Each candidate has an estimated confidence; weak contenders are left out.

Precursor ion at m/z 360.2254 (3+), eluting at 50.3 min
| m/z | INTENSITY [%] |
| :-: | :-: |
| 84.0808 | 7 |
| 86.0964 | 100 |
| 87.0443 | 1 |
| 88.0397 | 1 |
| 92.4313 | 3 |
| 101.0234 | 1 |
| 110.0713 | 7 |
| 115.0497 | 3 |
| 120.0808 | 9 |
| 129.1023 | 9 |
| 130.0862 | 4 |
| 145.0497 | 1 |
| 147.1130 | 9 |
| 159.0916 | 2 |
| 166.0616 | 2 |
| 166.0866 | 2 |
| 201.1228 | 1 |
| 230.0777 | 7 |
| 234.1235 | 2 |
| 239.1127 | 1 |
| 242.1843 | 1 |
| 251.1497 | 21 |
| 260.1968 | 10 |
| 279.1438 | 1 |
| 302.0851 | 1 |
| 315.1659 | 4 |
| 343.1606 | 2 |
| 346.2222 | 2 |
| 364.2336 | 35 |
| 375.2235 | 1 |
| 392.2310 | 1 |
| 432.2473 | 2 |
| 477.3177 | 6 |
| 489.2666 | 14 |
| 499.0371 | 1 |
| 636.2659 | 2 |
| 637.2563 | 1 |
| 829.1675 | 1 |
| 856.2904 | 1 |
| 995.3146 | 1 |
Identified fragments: 147.11 y1 +K, 260.20 y2 +I, 375.22 y3 +D, 432.25 y4 +G, 489.27 y5 +G, 251.15 b2 +IH, 364.23 b3 +L, 477.32 b4 +I, 129.10 y1-H2O, 130.09 y1-NH3, 242.18 y2-H2O, 346.22 b3-H2O, 115.05 internal-GG, 230.08 internal-GGD, 343.16 internal-LGGD, 84.08 immonium K-NH3, 86.10 immonium L/I, 88.04 immonium D, 110.07 immonium H
Candidates, best first: {"IHLILGGDIK": "confident"}
PTMs: none
Formula: C50H87N13O13
Calculated monoisotopic mass: 1077.6546 Da
Bonds covered: 8 of 9
Protein: UDP-N-acetylmuramoylalanine--D-glutamate ligase (murD, O25236)
Position in protein: 322-331
Taxon: Helicobacter pylori
Neutral mass: 1077.654 Da

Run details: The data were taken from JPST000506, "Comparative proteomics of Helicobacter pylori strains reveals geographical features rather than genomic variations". Conditions of this sample: organism: Helicobacter pylori. Digestion of the proteins employed trypsin.